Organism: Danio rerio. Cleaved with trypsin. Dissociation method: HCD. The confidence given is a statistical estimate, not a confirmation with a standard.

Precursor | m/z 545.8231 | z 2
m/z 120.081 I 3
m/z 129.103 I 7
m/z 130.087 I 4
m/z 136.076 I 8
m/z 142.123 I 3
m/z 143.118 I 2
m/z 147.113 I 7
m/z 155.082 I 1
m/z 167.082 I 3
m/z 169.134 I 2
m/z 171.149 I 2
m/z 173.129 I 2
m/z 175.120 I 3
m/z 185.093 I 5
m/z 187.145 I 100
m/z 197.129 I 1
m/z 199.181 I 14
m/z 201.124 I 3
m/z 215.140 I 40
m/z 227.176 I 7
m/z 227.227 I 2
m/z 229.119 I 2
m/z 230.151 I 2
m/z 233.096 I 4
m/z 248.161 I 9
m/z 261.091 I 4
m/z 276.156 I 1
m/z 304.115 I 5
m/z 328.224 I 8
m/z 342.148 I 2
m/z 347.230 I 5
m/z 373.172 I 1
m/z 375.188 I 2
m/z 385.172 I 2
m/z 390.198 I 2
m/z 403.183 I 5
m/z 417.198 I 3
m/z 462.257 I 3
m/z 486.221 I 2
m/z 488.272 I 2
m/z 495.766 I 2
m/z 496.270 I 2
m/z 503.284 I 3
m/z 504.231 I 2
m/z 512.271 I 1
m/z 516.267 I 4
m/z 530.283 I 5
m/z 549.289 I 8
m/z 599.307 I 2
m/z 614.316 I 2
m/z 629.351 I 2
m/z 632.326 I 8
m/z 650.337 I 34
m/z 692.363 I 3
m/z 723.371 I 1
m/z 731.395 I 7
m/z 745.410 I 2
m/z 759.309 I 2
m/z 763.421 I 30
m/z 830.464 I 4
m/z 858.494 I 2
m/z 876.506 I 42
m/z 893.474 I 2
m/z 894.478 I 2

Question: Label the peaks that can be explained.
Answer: {"y1-H2O+": 129.103, "y1-NH3+": 130.087, "y1+": 147.113, "int(VT-CO)": 173.129, "a2+": 187.145, "b2-H2O+": 197.129, "int(II-CO)": 199.181, "int(VT)": 201.124, "b2+": 215.140, "int(II)": 227.176, "y2-H2O+": 230.151, "y2+": 248.161, "int(TSD)": 304.115, "b3+": 328.224, "y3+": 347.230, "int(TSDV)": 403.183, "int(ITSD)": 417.198, "y4+": 462.257, "y5+": 549.289, "y6-H2O+": 632.326, "y6+": 650.337, "y7-H2O+": 745.410, "y7+": 763.421, "y8-H2O+": 858.494, "y8+": 876.506}

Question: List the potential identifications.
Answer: TIIITSDVTK
Confidence in the match: 0.99
Probable co-eluting peptide: EMVVELNEK (2+), giving b2+ 261.091, y2+ 276.156, y3+ 390.198, y4+ 503.284, y6+ 731.395, y7+ 830.464